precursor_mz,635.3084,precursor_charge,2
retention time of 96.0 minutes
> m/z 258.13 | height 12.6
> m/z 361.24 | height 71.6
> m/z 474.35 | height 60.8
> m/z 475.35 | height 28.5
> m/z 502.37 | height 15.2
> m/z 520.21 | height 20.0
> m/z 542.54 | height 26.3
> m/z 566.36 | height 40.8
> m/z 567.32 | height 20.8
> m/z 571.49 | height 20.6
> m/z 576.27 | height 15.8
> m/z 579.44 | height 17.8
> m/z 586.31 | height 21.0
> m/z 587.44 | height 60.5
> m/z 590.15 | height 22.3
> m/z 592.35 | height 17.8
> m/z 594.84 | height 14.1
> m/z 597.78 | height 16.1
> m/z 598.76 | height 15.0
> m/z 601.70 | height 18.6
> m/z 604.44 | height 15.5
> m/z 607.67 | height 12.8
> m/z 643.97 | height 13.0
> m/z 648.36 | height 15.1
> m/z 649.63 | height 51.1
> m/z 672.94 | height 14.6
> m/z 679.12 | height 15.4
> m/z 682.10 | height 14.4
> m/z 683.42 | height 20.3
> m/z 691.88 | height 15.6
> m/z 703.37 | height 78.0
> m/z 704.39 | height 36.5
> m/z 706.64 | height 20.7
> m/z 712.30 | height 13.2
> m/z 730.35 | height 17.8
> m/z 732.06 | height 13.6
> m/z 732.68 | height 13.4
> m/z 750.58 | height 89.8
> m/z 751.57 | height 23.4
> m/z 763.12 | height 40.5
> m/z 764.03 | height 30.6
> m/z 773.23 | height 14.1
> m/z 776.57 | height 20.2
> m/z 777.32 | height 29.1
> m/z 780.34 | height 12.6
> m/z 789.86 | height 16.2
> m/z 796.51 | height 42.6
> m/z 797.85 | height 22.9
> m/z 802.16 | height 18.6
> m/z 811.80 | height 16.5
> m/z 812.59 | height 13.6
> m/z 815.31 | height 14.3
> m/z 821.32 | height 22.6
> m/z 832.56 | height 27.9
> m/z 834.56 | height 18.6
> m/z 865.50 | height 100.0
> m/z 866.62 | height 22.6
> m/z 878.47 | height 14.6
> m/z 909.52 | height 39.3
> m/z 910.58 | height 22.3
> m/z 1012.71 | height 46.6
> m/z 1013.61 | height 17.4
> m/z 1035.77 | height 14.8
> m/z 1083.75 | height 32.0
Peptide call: GEAFDYLLGER (99%)
Mods: none
Bond coverage: 7 of 10
Neutral mass: 1268.602 Da
Residues the ladder does not order: G1-E2, G9-R11
Fragment annotation: 258.13: b3; 361.24: y3; 474.35: y4; 502.37: b5-H2O; 520.21: b5; 542.54: y9++; 587.44: y5; 683.42: b6; 750.58: y6; 751.57: y6 isotope; 796.51: b7; 865.50: y7; 866.62: y7 isotope; 909.52: b8; 910.58: b8 isotope; 1012.71: y8; 1013.61: y8 isotope; 1083.75: y9

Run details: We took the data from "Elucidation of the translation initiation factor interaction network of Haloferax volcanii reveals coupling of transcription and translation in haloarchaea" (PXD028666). Sample organism: Haloferax volcanii. Sample details: material: cytoplasmic extract, nickel affinity eluate; extract: His6-tag co-affinity isolation, tryptic digest. The digestion used trypsin. MS/MS on LTQ Orbitrap Velos, fragmentation by CID. Fragment m/z values are accurate only to about 0.5.